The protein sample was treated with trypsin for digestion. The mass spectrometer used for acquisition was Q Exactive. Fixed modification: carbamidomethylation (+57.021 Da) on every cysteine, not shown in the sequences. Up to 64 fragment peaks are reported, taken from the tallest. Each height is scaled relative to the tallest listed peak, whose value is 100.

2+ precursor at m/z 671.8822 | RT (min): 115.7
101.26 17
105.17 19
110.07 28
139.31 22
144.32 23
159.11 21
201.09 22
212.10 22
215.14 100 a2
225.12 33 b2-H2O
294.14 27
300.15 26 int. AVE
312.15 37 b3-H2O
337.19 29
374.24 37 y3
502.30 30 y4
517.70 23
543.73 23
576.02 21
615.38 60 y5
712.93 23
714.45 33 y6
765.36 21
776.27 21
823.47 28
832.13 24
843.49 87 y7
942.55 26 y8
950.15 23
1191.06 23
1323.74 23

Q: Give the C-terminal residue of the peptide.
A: Lysine (K)

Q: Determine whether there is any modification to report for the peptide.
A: No, none.

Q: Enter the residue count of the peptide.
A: It has 12 residues.

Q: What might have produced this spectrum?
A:
#1 ELSAVEVLQNLK | 0.99